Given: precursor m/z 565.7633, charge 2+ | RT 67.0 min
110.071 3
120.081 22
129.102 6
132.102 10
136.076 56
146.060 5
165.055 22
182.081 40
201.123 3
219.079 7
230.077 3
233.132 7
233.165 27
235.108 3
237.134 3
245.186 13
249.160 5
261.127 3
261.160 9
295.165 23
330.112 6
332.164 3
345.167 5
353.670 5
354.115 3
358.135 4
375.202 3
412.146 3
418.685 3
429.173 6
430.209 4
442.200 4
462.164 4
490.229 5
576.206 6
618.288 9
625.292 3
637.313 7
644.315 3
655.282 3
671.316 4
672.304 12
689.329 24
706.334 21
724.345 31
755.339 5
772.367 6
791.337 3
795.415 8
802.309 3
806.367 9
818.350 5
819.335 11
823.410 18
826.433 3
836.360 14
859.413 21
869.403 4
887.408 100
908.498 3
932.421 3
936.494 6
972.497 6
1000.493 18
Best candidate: FLNDQAM(+15.99)LY
Estimated confidence: very strong
Modified residues: oxidation on M7 | Elemental formula: C51H75N11O16S | Precursor error: +0.6 ppm | Share of listed intensity explained: 44% | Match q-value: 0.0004 | From protein: Trafficking protein particle complex subunit 8 (TRAPPC8, Q9Y2L5) | Taxon: Homo sapiens | Measured neutral mass: 1129.512 Da | Residues whose order the peaks leave open: F1-L2
Fragment annotation: 120.081 (imm. F) | 136.076 (imm. Y) | 182.081 (y1) | 233.165 (a2) | 261.160 (b2) | 295.165 (y2) | 332.164 (internal AM(+15.99)L) | 358.135 (internal NDQ) | 375.202 (b3) | 429.173 (internal NDQA) | 442.200 (y3) | 462.164 (internal DQAM(+15.99)) | 490.229 (b4) | 618.288 (b5) | 671.316 (b6-H2O) | 672.304 (b6-NH3) | 689.329 (b6) | 772.367 (b7-CH4SO) | 806.367 (y7-CH4SO) | 818.350 (b7-H2O) | 819.335 (b7-NH3) | 836.360 (b7) | 932.421 (b8-NH3)

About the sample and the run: Species sampled: Homo sapiens. The study maps HLA class I peptides presented by primary hepatocytes isolated from liver tissue of patients with HBV infection and/or hepatocellular carcinoma, to find HBV-derived and tumour-associated antigen peptides for immunotherapy. Hepatocytes from tumour-free and tumour tissues were isolated without perfusion, HLA-I complexes were immunoprecipitated, and the eluted peptides were identified by LC-MS/MS. Enzyme field: none; sample not digested. Instrument = Orbitrap Fusion Lumos; fragmentation = HCD.